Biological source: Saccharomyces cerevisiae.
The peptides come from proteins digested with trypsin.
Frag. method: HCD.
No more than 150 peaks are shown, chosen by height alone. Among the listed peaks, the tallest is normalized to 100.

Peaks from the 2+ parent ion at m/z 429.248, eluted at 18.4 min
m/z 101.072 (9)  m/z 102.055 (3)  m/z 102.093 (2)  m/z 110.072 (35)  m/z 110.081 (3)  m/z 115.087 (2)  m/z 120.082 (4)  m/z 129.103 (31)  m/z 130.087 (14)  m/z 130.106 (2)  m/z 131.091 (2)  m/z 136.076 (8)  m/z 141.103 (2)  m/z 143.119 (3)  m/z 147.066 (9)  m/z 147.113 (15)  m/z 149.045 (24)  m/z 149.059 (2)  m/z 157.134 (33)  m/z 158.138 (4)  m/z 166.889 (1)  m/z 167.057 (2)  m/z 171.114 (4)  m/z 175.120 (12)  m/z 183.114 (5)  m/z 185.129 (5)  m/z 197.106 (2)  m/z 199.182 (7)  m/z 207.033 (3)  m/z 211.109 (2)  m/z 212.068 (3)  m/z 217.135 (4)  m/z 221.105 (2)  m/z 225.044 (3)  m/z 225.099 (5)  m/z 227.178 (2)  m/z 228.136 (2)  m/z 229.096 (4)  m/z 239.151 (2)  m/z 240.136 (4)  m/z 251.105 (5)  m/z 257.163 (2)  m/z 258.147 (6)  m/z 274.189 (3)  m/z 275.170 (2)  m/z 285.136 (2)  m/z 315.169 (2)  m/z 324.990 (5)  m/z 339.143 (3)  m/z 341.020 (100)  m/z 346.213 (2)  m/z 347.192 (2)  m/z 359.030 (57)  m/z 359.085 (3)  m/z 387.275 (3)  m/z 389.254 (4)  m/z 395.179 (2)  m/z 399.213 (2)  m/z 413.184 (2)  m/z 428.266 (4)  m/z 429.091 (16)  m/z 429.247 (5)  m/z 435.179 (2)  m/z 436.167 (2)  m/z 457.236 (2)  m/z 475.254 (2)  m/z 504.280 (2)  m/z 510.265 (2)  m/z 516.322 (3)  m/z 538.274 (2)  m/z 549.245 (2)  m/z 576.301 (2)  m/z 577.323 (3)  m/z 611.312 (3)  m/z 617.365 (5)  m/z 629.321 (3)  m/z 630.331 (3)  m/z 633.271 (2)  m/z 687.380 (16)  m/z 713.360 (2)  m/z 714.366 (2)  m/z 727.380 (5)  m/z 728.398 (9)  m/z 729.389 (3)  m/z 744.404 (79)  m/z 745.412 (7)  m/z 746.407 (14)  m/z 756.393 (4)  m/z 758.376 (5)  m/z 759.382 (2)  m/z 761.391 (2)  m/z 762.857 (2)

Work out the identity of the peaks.
175.120 y_1 +R; 274.189 y_2 +V; 387.275 y_3 +L; 516.322 y_4 +E; 687.380 y_6 +GN; 744.404 y_7 +G; 171.114 b_2 +IG; 228.136 b_3 +G; 257.163 y_2-NH3; 727.380 y_7-NH3; 143.119 a_2; 429.247 p(2+); 102.055 Imm-E; 745.412 y_7 13C

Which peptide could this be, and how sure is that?
- IGGNELVR [high]

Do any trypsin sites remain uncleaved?
None present.